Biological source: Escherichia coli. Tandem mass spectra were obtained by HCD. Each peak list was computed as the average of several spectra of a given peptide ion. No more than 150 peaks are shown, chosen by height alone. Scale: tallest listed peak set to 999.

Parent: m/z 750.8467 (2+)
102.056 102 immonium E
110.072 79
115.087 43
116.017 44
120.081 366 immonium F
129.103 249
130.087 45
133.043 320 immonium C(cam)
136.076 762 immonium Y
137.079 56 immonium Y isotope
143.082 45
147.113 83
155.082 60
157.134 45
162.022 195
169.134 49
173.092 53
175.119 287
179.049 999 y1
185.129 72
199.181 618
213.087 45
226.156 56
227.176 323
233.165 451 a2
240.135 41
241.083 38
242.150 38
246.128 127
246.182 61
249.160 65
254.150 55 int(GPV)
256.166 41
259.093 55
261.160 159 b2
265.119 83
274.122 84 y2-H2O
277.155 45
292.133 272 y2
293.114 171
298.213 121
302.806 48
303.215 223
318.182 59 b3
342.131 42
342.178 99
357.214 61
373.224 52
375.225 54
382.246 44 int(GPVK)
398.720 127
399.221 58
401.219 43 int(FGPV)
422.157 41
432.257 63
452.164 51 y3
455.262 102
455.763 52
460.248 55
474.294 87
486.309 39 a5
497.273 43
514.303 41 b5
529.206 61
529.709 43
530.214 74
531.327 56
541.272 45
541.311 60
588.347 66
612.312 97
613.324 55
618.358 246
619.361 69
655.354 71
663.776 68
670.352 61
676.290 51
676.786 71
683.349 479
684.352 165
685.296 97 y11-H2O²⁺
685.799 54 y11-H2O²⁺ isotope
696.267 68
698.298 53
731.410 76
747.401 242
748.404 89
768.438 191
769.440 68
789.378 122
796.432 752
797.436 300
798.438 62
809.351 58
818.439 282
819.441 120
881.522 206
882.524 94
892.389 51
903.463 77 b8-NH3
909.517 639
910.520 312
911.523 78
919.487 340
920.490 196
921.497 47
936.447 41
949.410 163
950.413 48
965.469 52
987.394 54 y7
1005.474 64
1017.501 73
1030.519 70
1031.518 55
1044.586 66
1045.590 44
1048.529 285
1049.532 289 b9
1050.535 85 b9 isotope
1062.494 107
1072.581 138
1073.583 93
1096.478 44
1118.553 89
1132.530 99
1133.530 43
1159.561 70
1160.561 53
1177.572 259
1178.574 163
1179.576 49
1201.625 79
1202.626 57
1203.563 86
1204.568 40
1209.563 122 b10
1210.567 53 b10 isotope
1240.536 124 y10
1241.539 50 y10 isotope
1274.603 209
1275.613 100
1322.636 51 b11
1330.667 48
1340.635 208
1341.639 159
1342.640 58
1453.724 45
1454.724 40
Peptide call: IFGPVKDYEC(cam)LC(cam) (high)
Molecular formula: C67H101N15O20S2 | Monoisotopic mass: 1499.6789 Da | Intensity explained: 26% | Backbone bonds with an ion: 6 of 11 | Source protein: DNA-directed RNA polymerase subunit beta' (rpoC, P0A8T7) | Position in protein: 61-72 | Protein's organism: Escherichia coli | Residues whose order the peaks leave open: I1-F2, P4-V5, K6-E9